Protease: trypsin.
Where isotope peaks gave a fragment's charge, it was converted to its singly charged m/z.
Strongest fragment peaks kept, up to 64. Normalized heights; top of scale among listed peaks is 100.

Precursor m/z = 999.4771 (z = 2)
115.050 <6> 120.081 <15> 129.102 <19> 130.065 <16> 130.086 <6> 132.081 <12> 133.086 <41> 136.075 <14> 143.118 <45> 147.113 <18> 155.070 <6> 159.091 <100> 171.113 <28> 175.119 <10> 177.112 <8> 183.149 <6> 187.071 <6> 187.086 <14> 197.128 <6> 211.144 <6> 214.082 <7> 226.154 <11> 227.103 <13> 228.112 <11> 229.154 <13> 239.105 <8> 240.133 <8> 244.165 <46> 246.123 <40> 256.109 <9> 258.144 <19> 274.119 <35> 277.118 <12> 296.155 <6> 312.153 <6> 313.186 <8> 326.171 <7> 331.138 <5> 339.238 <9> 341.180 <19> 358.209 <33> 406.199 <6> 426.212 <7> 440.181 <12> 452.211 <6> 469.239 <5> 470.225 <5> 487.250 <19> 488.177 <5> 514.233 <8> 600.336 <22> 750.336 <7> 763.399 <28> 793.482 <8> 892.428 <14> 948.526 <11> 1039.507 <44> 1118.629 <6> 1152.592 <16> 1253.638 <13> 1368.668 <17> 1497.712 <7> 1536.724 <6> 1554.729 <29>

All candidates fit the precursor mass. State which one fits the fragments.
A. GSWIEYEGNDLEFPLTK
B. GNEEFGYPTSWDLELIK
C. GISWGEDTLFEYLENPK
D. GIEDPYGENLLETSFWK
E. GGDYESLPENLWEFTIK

Pick C, GISWGEDTLFEYLENPK. Per candidate, the matched b and y ions number 3 for A, 1 for B, 14 for C, 2 for D and 2 for E.

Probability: 99%
Assignments: immonium W 159.09, y2+ 244.17, a2+ 143.12, y8+ 1039.51, internal-SW-CO 246.12, internal-SW 274.12, y3+ 358.21, y13+ 1554.73, y6+ 763.40, b2+ 171.11, y5+ 600.34, b3+ 258.14, y1-H2O+ 129.10, y3-NH3+ 341.18, y4+ 487.25, y1+ 147.11, y11+ 1368.67, y9+ 1152.59, immonium F 120.08, immonium Y 136.08, y10+ 1253.64, internal-FEY 440.18, internal-FE 277.12, y2-H2O+ 226.15, internal-SW-H2O 256.11, b3-H2O+ 240.13, y12+ 1497.71, b4-H2O+ 426.21, y13-H2O+ 1536.72, internal-EYL 406.20, internal-GE 187.07, y1-NH3+ 130.09, internal-SWG 331.14, y4-H2O+ 469.24, y4-NH3+ 470.23, internal-WGED 488.18